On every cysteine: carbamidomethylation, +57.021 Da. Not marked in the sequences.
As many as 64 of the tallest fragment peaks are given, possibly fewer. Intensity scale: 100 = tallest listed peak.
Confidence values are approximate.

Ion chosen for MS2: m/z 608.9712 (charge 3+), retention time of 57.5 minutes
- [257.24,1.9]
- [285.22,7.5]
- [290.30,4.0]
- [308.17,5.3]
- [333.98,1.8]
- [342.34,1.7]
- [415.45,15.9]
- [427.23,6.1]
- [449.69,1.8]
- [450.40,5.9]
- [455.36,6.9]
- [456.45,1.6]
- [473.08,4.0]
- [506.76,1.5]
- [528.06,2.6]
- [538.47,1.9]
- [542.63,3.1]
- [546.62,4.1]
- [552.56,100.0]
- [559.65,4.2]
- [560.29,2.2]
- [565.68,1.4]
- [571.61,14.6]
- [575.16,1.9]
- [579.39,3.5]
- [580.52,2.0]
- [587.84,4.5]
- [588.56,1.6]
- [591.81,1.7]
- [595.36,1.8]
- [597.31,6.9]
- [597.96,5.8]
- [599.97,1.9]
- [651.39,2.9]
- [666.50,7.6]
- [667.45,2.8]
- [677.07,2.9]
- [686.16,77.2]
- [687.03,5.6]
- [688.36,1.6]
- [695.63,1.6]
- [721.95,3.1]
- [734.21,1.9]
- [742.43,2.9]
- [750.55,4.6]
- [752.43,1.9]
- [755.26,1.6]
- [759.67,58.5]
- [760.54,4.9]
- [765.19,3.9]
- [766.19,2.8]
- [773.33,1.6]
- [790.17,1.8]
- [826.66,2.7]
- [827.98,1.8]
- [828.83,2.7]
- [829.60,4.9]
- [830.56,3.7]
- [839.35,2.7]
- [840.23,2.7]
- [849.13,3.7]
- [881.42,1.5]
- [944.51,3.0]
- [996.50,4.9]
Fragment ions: 308.17 -> b3; 415.45 -> y6 2+; 450.40 -> y3; 455.36 -> b4; 456.45 -> b4 M+1; 473.08 -> y7 2+; 552.56 -> y13 3+ or b5; 571.61 -> b10-H2O 2+ or y14 3+; 579.39 -> y4; 587.84 -> y9 2+; 651.39 -> b6; 666.50 -> y5; 667.45 -> y5 M+1; 686.16 -> y11 2+; 759.67 -> y12 2+; 829.60 -> y6; 944.51 -> y7; 996.50 -> b9
Candidate: LGHFPVTEDYSEFRK, almost certain, 99%
Modified residues: none
Chemical formula: C84H121N21O25
Calculated monoisotopic mass: 1823.8842 Da
Mass error: +4.1 ppm
Matched intensity: 71%
Bonds covered: 8 of 14
Source protein: Pimeloyl-ACP methyl ester carboxylesterase (GGE66_006754, A0A7X0A096)
Protein positions: 264-278
Neutral mass: 1823.892 Da
Stretches of unproven order: L1-H3, P5-V6, T7-E8, F13-K15

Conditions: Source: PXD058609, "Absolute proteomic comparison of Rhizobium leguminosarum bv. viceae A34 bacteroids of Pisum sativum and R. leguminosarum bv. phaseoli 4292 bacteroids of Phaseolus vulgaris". Bacteroid proteomes of near isogenic Rhizobium leguminosarum strains were compared between pea nodules (bv. viciae A34) and common bean nodules (bv. phaseoli 4292). Absolute protein abundance was measured with a Hi3 spike-in standard, using three biological replicates each run three times. Recorded for this sample: material: root nodule bacteroids. The peptides come from proteins digested with trypsin. Fragmentation by CID; spectra measured on LTQ Orbitrap. Low-resolution MS/MS; allow 0.5 m/z on fragment masses.